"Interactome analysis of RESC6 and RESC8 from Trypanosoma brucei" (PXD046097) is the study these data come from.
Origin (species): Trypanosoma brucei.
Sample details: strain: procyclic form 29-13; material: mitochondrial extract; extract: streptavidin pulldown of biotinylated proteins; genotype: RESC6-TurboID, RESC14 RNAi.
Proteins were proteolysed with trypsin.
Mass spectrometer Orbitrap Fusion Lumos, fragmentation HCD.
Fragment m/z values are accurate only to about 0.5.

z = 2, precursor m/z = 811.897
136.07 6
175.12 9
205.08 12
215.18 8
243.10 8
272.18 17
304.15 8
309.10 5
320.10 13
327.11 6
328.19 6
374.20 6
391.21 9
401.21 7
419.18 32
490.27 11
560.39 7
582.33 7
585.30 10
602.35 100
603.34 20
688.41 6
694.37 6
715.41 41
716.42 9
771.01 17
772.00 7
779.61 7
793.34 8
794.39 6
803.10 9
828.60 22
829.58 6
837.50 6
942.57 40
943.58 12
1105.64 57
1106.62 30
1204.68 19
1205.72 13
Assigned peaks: 175.12 -> y1; 304.15 -> y2; 391.21 -> y3; 602.35 -> y5; 715.41 -> y6; 828.60 -> y7; 942.57 -> y8; 1105.64 -> y9; 1204.68 -> y10; 215.18 -> b2; 272.18 -> b3; 419.18 -> b4; 374.20 -> y3-17; 585.30 -> y5-17; 401.21 -> b4-18; 490.27 -> a5; 803.10 -> precursor-18(2+); 136.07 -> immonium Y; 603.34 -> y5 M+1; 716.42 -> y6 M+1; 829.58 -> y7 M+1; 943.58 -> y8 M+1; 1106.62 -> y9 M+1; 1205.72 -> y10 M+1
First choice: VDGM(ox)VYNLLPNSER
Estimated confidence: 99%
Modified residues: oxidation on M4; Calculated monoisotopic mass: 1621.7770 Da; Explained intensity: 80%; Taxon: Trypanosoma brucei; Observed mass: 1621.779 Da; Order not shown by the fragments: V1-D2, P10-N11